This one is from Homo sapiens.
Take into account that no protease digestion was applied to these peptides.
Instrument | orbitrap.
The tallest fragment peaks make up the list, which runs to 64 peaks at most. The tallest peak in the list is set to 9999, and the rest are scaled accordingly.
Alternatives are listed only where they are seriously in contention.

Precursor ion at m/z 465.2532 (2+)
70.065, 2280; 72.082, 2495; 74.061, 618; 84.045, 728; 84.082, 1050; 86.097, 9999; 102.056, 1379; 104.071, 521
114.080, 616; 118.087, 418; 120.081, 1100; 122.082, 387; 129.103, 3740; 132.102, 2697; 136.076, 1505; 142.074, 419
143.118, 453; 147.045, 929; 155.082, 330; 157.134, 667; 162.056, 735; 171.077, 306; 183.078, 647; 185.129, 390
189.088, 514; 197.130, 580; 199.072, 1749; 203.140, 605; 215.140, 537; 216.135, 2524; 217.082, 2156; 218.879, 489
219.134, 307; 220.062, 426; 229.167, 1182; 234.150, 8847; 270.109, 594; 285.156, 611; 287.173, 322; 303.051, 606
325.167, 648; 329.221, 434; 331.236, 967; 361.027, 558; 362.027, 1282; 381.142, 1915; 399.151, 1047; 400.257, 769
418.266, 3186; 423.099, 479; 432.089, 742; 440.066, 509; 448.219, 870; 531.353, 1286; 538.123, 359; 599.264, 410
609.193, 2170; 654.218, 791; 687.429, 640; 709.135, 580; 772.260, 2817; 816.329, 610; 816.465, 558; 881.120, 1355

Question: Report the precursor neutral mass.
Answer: Mass (neutral) 928.492 Da, computed as (m/z − 1.00728) × 2.

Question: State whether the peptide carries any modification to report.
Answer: Yes. Present: cyclisation to pyroglutamate on the N-terminus.

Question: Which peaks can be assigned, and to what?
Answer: 132.10 [y1 +L] | 203.14 [y2 +A] | 331.24 [y3 +K] | 418.27 [y4 +S] | 531.35 [y5 +I] | 183.08 [b2 +[-17.0265]-QA] | 270.11 [b3 +S] | 399.15 [b4 +E] | 599.26 [b6 +IS] | 185.13 [y2-H2O] | 400.26 [y4-H2O] | 381.14 [b4-H2O] | 84.05 [a1] | 155.08 [a2] | 287.17 [internal-SKA] | 329.22 [internal-ISK] | 84.08 [imm K-NH3] | 86.10 [imm L/I] | 102.06 [imm E]

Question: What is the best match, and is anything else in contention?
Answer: [-17.0265]-QASEISKAL
Confidence: 99%

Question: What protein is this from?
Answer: 3'-5' exoribonuclease HELZ2 (HELZ2, Q9BYK8), residues 2774 to 2782.